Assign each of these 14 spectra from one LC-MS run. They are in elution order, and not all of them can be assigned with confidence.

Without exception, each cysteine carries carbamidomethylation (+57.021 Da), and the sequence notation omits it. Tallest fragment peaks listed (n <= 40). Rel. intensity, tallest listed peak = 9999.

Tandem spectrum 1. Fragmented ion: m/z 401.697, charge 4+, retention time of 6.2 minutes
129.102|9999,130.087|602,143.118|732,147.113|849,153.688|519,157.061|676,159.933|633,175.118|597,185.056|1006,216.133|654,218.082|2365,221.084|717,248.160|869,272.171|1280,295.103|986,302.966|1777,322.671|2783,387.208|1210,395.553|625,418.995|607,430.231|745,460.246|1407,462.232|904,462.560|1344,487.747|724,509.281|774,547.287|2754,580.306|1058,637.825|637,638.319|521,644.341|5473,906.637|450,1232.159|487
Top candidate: not identified

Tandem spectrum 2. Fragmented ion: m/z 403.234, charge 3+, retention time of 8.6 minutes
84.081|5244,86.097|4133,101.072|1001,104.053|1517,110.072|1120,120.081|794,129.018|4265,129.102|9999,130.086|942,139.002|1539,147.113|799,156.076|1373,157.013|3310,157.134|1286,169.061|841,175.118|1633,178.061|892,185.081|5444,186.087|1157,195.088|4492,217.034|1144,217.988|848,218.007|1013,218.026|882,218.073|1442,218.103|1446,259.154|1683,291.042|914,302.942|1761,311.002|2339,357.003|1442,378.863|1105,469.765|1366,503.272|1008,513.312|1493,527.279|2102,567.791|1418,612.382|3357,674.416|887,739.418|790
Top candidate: no reliable match

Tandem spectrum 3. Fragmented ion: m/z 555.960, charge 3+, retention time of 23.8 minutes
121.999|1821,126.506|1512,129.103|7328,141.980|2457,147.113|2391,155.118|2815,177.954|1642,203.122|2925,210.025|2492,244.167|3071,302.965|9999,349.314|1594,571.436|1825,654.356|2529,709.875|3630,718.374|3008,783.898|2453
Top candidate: none found

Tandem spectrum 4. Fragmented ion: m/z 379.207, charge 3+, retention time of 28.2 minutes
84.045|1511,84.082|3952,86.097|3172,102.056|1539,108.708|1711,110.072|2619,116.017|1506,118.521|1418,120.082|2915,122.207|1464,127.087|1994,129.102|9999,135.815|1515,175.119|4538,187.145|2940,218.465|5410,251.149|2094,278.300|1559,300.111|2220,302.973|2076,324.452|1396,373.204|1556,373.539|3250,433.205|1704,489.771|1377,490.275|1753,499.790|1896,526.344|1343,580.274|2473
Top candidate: none found

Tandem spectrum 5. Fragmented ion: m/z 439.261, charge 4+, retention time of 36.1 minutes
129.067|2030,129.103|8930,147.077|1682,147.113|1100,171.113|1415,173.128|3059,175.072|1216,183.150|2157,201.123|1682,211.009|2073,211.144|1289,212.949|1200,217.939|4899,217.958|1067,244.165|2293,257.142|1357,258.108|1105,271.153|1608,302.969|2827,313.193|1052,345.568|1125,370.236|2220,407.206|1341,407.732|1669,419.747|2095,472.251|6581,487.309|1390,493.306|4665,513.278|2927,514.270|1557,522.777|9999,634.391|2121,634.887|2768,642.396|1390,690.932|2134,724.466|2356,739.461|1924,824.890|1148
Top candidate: none found

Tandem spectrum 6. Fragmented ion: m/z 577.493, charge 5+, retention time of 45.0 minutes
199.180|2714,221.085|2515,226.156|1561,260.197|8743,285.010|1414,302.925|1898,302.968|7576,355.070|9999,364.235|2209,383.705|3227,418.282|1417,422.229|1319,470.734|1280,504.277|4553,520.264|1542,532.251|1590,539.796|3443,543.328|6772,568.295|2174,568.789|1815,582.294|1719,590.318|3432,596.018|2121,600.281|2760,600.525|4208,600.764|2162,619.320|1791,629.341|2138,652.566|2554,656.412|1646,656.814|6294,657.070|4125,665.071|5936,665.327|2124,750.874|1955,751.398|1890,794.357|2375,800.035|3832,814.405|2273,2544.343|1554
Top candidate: LLHSSKEGADKAFNSYAHLSHSQDIK, 60%
Assignments: {"199.18": "a2", "260.20": "y2", "364.24": "b3", "568.30": "y10²⁺", "590.32": "y5", "814.41": "y7"}

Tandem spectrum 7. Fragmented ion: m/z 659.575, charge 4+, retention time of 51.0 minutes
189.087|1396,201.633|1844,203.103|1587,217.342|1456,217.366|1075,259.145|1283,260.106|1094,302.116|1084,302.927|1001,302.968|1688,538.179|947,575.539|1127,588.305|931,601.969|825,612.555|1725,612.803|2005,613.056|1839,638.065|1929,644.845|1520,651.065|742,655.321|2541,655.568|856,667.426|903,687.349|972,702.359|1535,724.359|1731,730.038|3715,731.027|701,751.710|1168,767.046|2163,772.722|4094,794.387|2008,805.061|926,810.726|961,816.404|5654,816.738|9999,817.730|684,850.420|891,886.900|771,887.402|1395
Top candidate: STMQQQERDKDLIESLSEDRAR, 90%
Mods: none; Matched intensity: 64%; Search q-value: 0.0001; Protein match: RB1-inducible coiled-coil protein 1 (RB1CC1, Q8TDY2)
Assignments: {"189.09": "b2", "201.63": "y3²⁺", "259.15": "y4²⁺", "302.12": "b3-H2O", "588.31": "y10²⁺", "612.56": "y20⁴⁺", "612.80": "y20⁴⁺ isotope", "613.06": "y20⁴⁺ 2nd isotope", "644.85": "y11²⁺", "655.32": "prec-NH3⁴⁺", "655.57": "prec-NH3⁴⁺ isotope", "687.35": "y17³⁺", "702.36": "y12²⁺", "730.04": "y18³⁺", "772.72": "y19³⁺", "816.40": "y20³⁺", "816.74": "y20³⁺ isotope", "886.90": "b15-NH3²⁺", "887.40": "b15-NH3²⁺ isotope"}

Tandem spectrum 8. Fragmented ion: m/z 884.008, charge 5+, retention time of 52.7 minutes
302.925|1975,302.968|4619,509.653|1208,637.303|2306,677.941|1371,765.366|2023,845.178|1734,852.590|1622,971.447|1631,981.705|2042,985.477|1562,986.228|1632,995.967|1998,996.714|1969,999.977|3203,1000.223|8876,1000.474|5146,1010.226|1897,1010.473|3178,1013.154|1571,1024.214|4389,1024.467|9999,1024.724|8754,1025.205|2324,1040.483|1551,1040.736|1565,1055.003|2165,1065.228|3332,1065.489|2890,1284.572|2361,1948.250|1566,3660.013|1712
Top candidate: no confident match

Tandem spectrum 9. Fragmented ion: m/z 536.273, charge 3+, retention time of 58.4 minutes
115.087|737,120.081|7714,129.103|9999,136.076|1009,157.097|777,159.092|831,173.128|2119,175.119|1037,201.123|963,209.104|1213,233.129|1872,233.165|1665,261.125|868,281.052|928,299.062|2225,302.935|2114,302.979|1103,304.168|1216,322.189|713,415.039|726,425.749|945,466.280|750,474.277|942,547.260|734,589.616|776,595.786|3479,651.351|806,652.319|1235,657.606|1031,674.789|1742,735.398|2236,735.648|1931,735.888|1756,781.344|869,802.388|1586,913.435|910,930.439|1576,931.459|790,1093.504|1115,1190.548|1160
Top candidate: unidentified

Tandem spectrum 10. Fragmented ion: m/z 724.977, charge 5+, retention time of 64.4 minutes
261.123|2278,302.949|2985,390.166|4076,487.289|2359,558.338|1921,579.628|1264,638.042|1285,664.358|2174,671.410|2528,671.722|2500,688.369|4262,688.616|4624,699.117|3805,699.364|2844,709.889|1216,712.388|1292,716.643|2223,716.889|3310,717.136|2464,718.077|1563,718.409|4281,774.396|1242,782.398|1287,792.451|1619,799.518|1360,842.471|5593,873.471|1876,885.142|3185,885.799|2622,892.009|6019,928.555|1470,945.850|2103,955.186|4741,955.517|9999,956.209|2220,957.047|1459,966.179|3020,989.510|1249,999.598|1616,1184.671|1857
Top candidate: none found
Part of the spectrum fits: SATKVTADVINAAEKLQVVGR/3 at m/z 724.08, with b5 487.29, y5 558.34, b8 774.40, y7 799.52, b9 873.47, y8 928.56, y9 999.60, y11 1184.67

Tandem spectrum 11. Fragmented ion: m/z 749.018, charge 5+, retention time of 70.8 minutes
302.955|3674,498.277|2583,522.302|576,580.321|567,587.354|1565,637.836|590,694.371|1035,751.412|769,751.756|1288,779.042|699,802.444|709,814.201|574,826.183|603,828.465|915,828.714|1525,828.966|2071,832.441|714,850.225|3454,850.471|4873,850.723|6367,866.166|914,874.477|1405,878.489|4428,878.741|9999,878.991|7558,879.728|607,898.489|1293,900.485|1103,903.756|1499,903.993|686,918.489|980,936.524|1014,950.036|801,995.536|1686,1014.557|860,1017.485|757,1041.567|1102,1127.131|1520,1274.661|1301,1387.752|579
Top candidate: MVISGGNFKPDTLKPKEVVSLLLDDEELEKKLR, 60%
Assignments: {"580.32": "y9²⁺", "694.37": "y11²⁺", "751.76": "y19³⁺", "936.52": "y24³⁺", "950.04": "y16²⁺", "1014.56": "y17²⁺", "1127.13": "y19²⁺", "1274.66": "y10"}

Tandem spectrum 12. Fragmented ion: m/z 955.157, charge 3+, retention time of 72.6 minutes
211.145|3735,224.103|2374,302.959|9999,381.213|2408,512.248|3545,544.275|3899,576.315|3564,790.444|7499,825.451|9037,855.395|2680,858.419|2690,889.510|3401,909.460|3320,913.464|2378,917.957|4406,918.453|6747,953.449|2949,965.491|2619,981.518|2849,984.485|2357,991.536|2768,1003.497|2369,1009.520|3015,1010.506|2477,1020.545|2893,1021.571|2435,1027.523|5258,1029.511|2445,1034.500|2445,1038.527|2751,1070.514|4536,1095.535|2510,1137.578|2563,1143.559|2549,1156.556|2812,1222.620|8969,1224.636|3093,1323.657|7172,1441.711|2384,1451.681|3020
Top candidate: unassigned

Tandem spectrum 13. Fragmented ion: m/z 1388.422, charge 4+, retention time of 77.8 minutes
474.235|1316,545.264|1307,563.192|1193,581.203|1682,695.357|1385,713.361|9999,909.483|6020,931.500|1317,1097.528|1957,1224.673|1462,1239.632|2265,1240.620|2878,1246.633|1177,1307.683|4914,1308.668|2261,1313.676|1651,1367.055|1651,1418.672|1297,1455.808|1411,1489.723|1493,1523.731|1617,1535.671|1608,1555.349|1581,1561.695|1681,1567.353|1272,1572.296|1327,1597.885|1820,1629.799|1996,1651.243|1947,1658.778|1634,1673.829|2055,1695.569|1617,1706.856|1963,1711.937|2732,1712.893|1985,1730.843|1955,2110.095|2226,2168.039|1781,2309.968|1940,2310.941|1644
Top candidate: no peptide assigned

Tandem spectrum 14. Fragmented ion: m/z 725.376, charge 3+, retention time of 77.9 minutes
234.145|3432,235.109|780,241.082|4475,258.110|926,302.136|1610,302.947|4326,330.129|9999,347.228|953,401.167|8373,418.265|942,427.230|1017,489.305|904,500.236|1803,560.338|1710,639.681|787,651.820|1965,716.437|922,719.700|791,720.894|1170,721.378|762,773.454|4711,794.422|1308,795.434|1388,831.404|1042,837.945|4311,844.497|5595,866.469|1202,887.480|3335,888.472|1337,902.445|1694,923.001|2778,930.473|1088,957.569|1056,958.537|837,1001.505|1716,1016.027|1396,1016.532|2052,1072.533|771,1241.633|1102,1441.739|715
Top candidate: EEAATADPLIKSRDPYKNR, 40%
Assignments: {"241.08": "b2-H2O", "302.14": "a3", "330.13": "b3", "401.17": "b4", "719.70": "prec-NH3³⁺", "887.48": "y15²⁺", "923.00": "y16²⁺"}

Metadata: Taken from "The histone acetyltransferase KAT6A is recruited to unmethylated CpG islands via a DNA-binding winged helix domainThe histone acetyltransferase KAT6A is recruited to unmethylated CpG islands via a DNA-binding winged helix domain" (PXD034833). The sample under study is from Homo sapiens. The protease here was trypsin. MS instrument: Q Exactive HF | fragmentation: HCD.